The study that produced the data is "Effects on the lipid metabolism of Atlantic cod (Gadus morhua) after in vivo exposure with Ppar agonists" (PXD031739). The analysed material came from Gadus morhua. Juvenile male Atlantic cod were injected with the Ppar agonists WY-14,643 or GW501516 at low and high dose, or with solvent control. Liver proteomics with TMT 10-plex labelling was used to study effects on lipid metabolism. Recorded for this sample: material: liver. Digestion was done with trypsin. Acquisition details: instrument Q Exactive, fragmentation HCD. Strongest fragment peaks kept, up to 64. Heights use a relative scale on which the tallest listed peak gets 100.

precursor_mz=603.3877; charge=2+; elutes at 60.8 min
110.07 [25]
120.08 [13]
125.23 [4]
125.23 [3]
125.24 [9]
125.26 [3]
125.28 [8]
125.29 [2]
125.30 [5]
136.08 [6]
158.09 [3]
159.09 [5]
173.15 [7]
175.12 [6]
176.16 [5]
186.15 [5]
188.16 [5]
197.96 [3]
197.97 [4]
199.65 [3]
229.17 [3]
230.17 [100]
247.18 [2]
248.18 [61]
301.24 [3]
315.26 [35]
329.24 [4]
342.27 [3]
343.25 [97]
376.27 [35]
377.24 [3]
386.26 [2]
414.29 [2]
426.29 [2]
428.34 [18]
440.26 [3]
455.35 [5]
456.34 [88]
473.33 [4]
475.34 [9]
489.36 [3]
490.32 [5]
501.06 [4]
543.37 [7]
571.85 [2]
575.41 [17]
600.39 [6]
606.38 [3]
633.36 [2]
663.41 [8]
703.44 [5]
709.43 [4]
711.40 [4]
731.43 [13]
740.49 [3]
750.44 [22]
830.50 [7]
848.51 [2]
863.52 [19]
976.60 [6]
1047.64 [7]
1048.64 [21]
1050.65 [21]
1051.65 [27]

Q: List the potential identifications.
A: (tmt)-LLSGMVK(tmt)
ID confidence: very strong

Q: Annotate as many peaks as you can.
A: 230.17 (cleaved tag), 315.26 (a1), 343.25 (b1), 376.27 (y1), 428.34 (a2), 456.34 (b2), 475.34 (y2), 543.37 (b3), 600.39 (b4), 606.38 (y3), 663.41 (y4), 703.44 (a5), 731.43 (b5), 750.44 (y5), 830.50 (b6), 863.52 (y6)